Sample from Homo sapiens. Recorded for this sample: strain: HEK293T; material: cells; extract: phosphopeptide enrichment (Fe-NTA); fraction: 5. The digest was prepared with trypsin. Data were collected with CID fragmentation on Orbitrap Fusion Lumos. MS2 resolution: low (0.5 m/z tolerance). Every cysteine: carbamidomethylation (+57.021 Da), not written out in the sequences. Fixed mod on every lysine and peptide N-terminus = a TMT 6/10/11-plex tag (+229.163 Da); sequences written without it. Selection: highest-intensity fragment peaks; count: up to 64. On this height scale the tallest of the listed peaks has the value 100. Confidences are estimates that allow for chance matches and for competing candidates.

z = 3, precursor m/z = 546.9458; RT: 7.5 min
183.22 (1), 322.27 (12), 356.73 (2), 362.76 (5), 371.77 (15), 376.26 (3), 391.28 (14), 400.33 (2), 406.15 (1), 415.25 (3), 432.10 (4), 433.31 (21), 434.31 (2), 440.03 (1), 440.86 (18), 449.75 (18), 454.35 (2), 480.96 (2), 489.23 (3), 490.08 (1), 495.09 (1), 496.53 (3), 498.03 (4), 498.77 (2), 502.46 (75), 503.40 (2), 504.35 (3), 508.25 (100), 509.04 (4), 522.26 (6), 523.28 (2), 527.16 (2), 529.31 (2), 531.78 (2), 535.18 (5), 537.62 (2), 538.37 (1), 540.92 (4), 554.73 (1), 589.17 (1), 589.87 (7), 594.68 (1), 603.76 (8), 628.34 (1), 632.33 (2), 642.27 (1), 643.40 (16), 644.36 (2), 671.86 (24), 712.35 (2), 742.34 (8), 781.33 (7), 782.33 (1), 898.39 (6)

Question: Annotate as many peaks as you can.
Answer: 376.26 is y1; 433.31 is y2; 643.40 is y4; 322.27 is y4++; 742.34 is b5; 371.77 is b5++; 603.76 is b9++; 632.33 is b10++; 529.31 is y3-NH3; 356.73 is y5-H3PO4++; 400.33 is y6-H3PO4++; 898.39 is b7-H3PO4; 434.31 is y2 13C; 644.36 is y4 13C

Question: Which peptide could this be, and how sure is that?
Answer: SHSSNSS(ph)PIGK
Match probability: 90%
Lower-ranked matches: SHSSNS(ph)SPIGK - 10%

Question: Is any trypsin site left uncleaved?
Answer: There are none.

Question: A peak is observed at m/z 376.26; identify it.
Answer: m/z 376.26 = y1; the last residue (K), charge 1+.